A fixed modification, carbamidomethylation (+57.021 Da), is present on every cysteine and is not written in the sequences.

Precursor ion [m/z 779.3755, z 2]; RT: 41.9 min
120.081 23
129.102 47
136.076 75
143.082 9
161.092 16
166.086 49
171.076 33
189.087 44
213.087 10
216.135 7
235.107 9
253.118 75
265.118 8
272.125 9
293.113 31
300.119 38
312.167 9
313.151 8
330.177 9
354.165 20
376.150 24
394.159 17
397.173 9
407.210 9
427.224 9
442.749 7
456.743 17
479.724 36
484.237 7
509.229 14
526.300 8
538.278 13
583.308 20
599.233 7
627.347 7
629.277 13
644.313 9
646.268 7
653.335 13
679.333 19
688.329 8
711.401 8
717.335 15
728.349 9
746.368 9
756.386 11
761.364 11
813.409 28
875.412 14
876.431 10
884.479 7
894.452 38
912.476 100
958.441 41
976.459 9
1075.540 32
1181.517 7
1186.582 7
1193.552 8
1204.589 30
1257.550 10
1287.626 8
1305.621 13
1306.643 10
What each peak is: 166.086 y1 +F; 253.118 y2 +S; 354.165 y3 +T; 646.268 y5 +YE; 330.177 b3 +NSK; 427.224 b4 +P; 526.300 b5 +V; 627.347 b6 +T; 756.386 b7 +E; 813.409 b8 +G; 407.210 b8 2+; 912.476 b9 +V; 456.743 b9 2+; 1075.540 b10 +Y; 538.278 b10 2+; 1204.589 b11 +E; 1305.621 b12 +T; 235.107 y2-H2O; 312.167 b3-H2O; 313.151 b3-NH3; 894.452 b9-H2O; 1186.582 b11-H2O; 1287.626 b12-H2O; 644.313 b12-H2O 2+; 688.329 b13-NH3 2+; 884.479 a9; 161.092 int(TS-CO); 171.076 int(TS-H2O); 189.087 int(TS); 216.135 int(SK); 265.118 int(YE-CO); 293.113 int(YE); 376.150 int(YET-H2O); 394.159 int(YET); 484.237 int(PVTEG); 583.308 int(PVTEGV); 120.081 immonium F; 136.076 immonium Y
Matches:
1. NSKPVTEGVYETSF (confidence 99%)
Theoretical neutral mass: 1556.7359 Da | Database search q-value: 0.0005 | Cleavage: one end was not made by the enzyme | Residues whose order the peaks leave open: N1-K3

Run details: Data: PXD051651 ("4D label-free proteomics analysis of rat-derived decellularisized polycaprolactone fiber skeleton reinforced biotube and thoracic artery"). Taxonomy: Rattus norvegicus. The sample: material: decellularized polycaprolactone fiber reinforced biotube. Digestion of the proteins employed trypsin. Instrument used: Orbitrap Fusion. Fragmentation used: HCD.